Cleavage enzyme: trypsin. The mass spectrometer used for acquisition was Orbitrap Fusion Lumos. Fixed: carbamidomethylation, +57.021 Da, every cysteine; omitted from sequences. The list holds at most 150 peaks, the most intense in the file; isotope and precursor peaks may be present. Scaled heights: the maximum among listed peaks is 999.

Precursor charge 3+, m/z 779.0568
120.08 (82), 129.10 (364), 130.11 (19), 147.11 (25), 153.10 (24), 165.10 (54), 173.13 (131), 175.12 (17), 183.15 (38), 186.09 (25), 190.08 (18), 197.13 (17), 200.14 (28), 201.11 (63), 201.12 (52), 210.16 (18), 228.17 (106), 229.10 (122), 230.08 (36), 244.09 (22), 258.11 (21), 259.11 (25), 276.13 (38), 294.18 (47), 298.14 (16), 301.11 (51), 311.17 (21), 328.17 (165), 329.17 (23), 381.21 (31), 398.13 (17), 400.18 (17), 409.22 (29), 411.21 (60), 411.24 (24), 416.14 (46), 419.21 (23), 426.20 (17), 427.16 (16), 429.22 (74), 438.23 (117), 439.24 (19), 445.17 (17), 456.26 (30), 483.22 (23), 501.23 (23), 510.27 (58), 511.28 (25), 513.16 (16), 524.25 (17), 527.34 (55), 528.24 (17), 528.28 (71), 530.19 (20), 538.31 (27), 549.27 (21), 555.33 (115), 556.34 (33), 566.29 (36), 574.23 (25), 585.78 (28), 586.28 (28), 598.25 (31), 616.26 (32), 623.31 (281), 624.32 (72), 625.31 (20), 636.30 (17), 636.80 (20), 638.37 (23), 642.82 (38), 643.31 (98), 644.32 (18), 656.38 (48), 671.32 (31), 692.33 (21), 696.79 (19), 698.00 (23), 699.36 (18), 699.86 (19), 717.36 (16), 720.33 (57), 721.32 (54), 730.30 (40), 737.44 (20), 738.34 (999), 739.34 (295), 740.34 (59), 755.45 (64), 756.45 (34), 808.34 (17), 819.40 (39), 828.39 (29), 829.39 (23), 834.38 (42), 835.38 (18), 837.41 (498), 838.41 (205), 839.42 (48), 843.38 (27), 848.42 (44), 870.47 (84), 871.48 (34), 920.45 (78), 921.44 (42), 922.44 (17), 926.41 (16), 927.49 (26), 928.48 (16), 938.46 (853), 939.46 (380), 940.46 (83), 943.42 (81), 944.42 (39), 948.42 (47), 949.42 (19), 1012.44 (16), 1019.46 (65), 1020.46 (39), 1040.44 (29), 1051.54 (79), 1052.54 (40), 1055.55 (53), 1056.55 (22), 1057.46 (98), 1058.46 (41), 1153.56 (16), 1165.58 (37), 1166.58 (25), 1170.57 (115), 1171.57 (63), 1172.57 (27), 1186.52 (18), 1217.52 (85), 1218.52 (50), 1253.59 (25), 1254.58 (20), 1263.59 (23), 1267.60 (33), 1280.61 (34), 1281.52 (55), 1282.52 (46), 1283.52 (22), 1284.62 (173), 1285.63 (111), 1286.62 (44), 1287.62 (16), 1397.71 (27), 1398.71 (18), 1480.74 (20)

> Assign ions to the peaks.
y1 147.11
y2 294.18
y3 381.21
y4 438.23
y5 566.29
y6 623.31
y7 738.34
y8 837.41
y8++ 419.21
y9 938.46
y10 1051.54
y11 1165.58
y12 1280.61
b2 228.17
b4 456.26
b5 555.33
b6 656.38
b7 755.45
b8 870.47
b9 927.49
b10 1055.55
b10++ 528.28
b12 1284.62
b12++ 642.82
b13 1397.71
b13++ 699.36
y1-H2O 129.10
y5-NH3 549.27
y7-H2O 720.33
y7-NH3 721.32
y8-H2O 819.40
y9-H2O 920.45
y12-NH3 1263.59
b2-H2O 210.16
b5-NH3 538.31
b6-H2O 638.37
b7-H2O 737.44
b11-NH3 1153.56
b12-NH3 1267.60
b14-H2O 1480.74
b16-NH3++ 848.42
a5 527.34
internal VT-CO 173.13
internal GQ 186.09
internal VP 197.13
internal PM-CO 201.11
internal VT 201.12
internal PM 229.10
internal DN 230.08
internal QD 244.09
internal DGQ 301.11
internal VPM 328.17
internal VDGQ 400.18
internal DGQD 416.14
internal PMVT 429.22
internal PMVTVD 643.31
immonium F 120.08
y1-H2O 13C 130.11
internal VPM 13C 329.17
y4 13C 439.24
b5 13C 556.34
y6 13C 624.32
internal PMVTVD 13C 644.32
b13++ 13C 699.86
y7 13C 739.34
y7 13C2 740.34
b7 13C 756.45
y8 13C 838.41
y8 13C2 839.42
b8 13C 871.48
y9-H2O 13C 921.44
y9-H2O 13C2 922.44
y9 13C 939.46
y9 13C2 940.46
y10 13C 1052.54
b10 13C 1056.55
y11 13C 1166.58
b12 13C 1285.63
b12 13C2 1286.62
b12 13C3 1287.62
b13 13C 1398.71

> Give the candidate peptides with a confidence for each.
KVPMVTVDGQDNITVN(deam)GQGSFK
Match probability: 99%